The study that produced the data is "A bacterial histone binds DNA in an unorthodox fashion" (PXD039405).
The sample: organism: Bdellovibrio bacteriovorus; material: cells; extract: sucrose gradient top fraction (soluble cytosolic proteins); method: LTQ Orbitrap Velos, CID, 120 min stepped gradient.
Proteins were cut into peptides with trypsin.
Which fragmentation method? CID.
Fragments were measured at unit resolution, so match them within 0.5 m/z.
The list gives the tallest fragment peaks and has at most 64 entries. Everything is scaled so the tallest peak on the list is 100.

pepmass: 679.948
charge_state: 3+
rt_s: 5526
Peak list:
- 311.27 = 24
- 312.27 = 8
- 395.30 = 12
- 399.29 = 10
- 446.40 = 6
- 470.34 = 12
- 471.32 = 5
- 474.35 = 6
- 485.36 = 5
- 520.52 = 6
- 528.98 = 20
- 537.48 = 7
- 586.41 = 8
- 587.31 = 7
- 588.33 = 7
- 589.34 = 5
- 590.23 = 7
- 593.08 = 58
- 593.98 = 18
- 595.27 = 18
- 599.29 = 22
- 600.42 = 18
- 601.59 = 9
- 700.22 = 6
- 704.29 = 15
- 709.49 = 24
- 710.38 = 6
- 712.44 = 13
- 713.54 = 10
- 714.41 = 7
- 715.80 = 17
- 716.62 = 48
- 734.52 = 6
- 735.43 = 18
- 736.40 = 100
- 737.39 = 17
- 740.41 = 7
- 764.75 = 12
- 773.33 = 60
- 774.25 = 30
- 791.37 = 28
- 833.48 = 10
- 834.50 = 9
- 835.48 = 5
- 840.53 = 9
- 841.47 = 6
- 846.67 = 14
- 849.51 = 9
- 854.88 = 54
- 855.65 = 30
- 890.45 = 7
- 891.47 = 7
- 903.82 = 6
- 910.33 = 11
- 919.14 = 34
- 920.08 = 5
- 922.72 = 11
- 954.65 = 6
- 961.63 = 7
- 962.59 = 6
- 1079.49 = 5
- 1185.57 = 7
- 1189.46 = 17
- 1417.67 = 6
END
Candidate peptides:
- HDC(cam)GSFSPADDIDPEYGR: firm
Calculated monoisotopic mass: 2036.8170 Da | Share of listed intensity explained: 41% | Bond coverage: 9 of 17 | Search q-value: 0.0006 | Protein's organism: Bdellovibrio bacteriovorus | Observed mass: 2036.822 Da | Residues whose order the peaks leave open: H1-G4, S5-F6, P8-A9, P14-E15, G17-R18
Assigned peaks: {"311.27": "y5^2+", "395.30": "y3", "470.34": "b4", "528.98": "b10-H2O^2+", "586.41": "b11-H2O^2+", "595.27": "b11^2+", "704.29": "b6", "709.49": "b13^2+", "736.40": "y6", "737.39": "y6 M+1", "773.33": "b7-H2O", "774.25": "b7-H2O M+1", "791.37": "b7", "849.51": "y7", "903.82": "b16^2+", "1079.49": "y9", "1189.46": "b11", "1417.67": "b13"}